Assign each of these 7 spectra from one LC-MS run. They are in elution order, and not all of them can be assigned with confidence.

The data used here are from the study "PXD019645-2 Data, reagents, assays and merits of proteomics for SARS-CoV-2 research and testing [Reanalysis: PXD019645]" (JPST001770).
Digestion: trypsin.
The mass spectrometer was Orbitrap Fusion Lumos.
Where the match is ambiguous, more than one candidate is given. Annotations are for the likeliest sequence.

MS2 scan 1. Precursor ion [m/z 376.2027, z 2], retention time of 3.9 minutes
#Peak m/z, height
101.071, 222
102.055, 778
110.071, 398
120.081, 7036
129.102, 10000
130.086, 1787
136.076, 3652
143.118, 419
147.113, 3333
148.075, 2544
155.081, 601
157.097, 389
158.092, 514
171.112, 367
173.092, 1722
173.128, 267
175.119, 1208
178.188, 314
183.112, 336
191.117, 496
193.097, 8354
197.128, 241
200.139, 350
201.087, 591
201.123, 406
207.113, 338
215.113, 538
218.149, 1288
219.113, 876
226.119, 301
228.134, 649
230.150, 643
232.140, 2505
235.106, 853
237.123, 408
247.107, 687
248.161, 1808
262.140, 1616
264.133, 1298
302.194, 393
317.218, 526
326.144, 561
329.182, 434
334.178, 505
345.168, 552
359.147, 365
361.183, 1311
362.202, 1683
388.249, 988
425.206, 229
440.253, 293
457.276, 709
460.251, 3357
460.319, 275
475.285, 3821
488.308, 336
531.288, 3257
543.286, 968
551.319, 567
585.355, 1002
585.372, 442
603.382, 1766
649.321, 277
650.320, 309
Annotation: 102.055: Imm-E, 129.102: y1-H2O, 130.086: y1-NH3, 136.076: Imm-Y, 147.113: y1, 173.092: a2, 200.139: y2-H2O, 201.087: b2, 201.123: y2-NH3, 218.149: y2, 317.218: y3, 551.319: y5
Proposed sequence: AEYAVAK (favoured)
Neutral mass: 750.391 Da

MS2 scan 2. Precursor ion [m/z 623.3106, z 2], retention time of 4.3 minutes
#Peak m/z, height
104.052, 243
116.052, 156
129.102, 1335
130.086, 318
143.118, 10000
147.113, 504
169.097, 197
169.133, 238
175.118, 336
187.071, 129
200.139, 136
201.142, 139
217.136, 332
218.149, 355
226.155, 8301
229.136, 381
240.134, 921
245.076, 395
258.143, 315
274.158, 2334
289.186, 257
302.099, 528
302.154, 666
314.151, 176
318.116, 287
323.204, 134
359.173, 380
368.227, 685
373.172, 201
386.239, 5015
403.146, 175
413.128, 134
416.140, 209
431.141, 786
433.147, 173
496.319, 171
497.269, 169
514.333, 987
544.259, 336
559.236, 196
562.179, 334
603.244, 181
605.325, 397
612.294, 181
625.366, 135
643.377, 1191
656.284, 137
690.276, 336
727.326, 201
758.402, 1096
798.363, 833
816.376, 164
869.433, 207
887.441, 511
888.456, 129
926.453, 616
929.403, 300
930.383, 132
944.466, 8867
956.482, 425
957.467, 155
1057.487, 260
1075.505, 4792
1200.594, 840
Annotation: none made
Proposed sequence: no peptide assigned
Neutral mass: 1244.607 Da

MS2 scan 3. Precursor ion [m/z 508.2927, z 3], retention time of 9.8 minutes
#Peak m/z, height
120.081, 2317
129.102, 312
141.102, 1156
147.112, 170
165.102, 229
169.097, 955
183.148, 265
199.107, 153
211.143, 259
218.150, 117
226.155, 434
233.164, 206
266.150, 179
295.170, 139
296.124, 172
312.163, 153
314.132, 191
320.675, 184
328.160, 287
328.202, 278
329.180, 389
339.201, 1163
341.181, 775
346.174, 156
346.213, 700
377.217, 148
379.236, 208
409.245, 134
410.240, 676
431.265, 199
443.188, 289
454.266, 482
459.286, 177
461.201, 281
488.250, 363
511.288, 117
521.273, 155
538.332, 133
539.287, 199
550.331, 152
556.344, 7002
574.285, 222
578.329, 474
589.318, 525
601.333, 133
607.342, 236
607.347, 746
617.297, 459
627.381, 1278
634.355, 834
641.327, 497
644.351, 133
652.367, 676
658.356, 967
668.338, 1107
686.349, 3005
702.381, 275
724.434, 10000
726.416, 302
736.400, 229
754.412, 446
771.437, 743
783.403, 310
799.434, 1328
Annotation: none made
Proposed sequence: no peptide assigned
Neutral mass: 1521.856 Da

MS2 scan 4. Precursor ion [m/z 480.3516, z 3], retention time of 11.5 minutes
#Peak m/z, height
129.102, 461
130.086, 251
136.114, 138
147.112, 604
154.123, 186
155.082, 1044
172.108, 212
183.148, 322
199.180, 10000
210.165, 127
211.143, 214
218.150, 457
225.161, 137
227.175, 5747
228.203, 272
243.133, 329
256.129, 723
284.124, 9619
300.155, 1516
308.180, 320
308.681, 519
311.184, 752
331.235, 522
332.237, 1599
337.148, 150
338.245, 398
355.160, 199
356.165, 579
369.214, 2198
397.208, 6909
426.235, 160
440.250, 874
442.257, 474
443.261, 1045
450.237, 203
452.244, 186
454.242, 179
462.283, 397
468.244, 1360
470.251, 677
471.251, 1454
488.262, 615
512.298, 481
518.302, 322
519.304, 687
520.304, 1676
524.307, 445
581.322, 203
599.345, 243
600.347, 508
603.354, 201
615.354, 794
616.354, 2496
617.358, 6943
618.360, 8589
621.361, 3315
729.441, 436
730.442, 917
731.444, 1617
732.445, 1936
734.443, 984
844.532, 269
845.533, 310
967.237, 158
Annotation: none made
Proposed sequence: no reliable match
Neutral mass: 1438.033 Da

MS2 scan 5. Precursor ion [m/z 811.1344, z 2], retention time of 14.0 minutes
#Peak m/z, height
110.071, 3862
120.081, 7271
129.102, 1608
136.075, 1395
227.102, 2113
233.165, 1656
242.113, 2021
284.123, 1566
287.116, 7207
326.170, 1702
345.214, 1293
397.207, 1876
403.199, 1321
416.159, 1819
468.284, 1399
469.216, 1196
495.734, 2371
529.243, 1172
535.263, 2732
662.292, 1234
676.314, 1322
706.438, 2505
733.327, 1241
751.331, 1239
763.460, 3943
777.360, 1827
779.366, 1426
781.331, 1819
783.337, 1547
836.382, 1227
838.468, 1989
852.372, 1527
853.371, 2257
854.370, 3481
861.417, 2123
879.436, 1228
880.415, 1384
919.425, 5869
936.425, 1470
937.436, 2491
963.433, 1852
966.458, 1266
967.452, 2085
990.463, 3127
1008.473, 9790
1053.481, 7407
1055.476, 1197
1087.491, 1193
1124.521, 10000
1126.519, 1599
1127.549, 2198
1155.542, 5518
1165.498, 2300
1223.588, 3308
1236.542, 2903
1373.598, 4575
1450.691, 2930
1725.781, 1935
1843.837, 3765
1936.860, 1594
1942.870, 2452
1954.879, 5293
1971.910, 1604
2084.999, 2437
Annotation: none made
Proposed sequence: no confident match
Neutral mass: 1620.254 Da

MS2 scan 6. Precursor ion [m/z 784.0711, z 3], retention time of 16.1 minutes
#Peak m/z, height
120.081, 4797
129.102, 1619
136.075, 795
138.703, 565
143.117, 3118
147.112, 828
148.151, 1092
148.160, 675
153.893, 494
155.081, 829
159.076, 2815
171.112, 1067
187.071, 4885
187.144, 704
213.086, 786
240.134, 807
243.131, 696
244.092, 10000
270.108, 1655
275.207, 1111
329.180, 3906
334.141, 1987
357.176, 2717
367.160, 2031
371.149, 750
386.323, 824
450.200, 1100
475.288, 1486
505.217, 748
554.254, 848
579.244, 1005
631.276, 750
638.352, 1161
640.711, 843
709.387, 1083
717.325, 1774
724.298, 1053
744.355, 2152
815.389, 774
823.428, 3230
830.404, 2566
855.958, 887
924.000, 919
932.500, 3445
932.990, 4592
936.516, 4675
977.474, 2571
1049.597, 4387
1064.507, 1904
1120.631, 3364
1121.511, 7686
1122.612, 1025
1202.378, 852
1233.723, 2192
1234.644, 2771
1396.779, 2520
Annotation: none made
Proposed sequence: not identified
Neutral mass: 2349.191 Da

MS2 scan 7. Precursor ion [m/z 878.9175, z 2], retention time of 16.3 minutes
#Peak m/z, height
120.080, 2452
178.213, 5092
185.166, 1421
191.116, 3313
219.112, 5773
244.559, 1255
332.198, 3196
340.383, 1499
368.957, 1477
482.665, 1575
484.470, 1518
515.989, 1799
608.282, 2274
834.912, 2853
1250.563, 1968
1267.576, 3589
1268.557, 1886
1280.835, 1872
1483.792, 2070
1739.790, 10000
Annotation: none made
Proposed sequence: no peptide assigned
Neutral mass: 1755.820 Da